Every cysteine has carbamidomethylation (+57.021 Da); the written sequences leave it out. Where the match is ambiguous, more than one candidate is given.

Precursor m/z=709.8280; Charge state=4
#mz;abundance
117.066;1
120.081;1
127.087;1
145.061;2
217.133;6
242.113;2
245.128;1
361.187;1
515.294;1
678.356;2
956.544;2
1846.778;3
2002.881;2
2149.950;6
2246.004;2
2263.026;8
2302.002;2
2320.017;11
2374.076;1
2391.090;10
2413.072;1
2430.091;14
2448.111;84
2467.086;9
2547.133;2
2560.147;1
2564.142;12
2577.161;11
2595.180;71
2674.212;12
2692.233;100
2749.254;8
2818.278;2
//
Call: SGPFGQIFRPDNFVFGQSGAGNNWAK with a calcium ion in place of two protons (+37.947 Da); the site is not settled
Conf.: 40%
Not ruled out: -
Peak labels: y24 (2692.233), y22 (2448.111), y23 (2595.180), y22-H2O (2430.091), y24-H2O (2674.212), y23-H2O (2577.161), y21 (2391.090), y20 (2263.026), y25 (2749.254), y19 (2149.950), internal PF-CO (217.133), y17 (1846.778), y20-NH3 (2246.004), b22-NH3 (2302.002), y18 (2002.881), b2 (145.061), b3 (242.113), internal PF (245.128), y21-NH3 (2374.076), internal NFV (361.187), a2 (117.066), imm. F (120.081)

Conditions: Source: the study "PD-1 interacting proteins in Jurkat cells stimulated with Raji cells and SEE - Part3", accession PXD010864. The sample originates from Homo sapiens. Affinity purification-mass spectrometry of Twin-Strep-tagged PD-1 expressed in Jurkat T cells to define the PD-1 interactome after contact with Raji B cells, with or without PD-L1 and the superantigen SEE. Cells were lysed before or 2 and 5 min after contact, with untagged PD-1 Jurkat cells as specificity controls, in three biological replicates. The runs here are peak lists from data-dependent runs used for spectral library building. Recorded for this sample: strain: Jurkat T cells with Raji B cells; material: cell lysate; extract: Strep-Tactin affinity purification of PD-1 complexes. Protease for the digest: trypsin. Measurements were performed with Orbitrap Fusion Lumos as the instrument. Fragment m/z values are singly charged equivalents where a charge could be assigned, and as recorded otherwise.